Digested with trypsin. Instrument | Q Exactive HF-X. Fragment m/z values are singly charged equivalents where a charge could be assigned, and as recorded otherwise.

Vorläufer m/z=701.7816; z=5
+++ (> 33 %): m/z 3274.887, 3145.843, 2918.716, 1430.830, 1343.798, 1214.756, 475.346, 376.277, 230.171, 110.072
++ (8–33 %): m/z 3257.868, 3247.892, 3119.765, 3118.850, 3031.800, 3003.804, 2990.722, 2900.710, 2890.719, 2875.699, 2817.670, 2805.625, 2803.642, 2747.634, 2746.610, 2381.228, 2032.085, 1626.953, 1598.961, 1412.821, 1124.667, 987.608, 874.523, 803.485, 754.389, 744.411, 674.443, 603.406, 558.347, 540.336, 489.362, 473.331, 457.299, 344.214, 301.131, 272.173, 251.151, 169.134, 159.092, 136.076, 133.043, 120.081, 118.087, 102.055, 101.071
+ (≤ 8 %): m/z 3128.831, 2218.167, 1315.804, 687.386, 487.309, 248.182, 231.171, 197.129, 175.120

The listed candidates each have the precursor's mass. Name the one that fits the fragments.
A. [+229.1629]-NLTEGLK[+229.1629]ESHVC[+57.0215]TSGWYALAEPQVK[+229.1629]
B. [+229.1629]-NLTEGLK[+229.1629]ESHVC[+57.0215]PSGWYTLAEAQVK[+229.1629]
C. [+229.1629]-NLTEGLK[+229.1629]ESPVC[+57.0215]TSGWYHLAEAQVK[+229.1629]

C fits best. Matching b and y ions: 11 for A, 15 for B and 20 for C.

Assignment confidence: near certain
Fragment assignments: 101.071 [immonium Q] | 102.055 [immonium E] | 110.072 [immonium H] | 133.043 [immonium C(cam)] | 136.076 [immonium Y] | 159.092 [immonium W] | 169.134 [PV-CO internal] | 197.129 [PV internal] | 230.171 [intact tag] | 251.151 [HL internal] | 301.131 [YH internal] | 344.214 [b1] | 376.277 [y1] | 457.299 [b2] | 475.346 [y2] | 487.309 [K[+229.1629]E internal] | 540.336 [b3-H2O] | 558.347 [b3] | 603.406 [y3] | 674.443 [y4] | 687.386 [b4] | 744.411 [b5] | 803.485 [y5] | 874.523 [y6] | 987.608 [y7] | 1124.667 [y8] | 1214.756 [b7] | 1315.804 [a8] | 1343.798 [b8] | 1412.821 [b9-H2O] | 1430.830 [b9] | 1598.961 [a11] | 1626.953 [b11] | 2032.085 [b15] | 2218.167 [b16] | 2381.228 [b17]